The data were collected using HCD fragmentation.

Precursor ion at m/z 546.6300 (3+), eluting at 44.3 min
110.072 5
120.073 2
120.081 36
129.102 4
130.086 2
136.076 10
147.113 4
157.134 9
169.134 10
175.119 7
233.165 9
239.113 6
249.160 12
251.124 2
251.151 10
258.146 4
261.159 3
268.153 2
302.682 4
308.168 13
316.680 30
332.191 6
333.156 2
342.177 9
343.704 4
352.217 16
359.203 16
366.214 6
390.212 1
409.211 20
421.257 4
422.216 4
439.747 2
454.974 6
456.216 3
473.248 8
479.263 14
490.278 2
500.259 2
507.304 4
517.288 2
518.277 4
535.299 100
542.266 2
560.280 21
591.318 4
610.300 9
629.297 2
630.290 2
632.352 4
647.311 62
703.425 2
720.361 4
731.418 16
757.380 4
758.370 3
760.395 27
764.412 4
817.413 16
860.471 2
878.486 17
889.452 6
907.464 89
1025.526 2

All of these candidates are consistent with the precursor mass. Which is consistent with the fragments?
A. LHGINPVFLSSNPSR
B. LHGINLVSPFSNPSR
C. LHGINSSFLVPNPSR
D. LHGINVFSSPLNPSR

Answer: A
b and y ions matched: 17 for A, 9 for B, 8 for C and 8 for D.

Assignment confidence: firm, 99%
Marked peaks:
535.299	b5+
907.464	y8+
647.311	y6+
120.081	immonium F
316.680	b6++
760.395	y7+
560.280	y5+
878.486	b8+
359.203	y3+
731.418	b7+
251.151	b2+
233.165	internal FL-CO
342.177	y3-NH3+
473.248	y4+
175.119	y1+
366.214	b7++
889.452	y8-H2O+
110.072	immonium H
632.352	b6+
518.277	b5-NH3+
422.216	internal HGIN
421.257	b4+
507.304	a5+
261.159	internal FL
456.216	y4-NH3+
268.153	b5++
630.290	y6-NH3+
439.747	b8++
517.288	b5-H2O+
542.266	y5-H2O+
629.297	y6-H2O+
860.471	b8-H2O+
703.425	a7+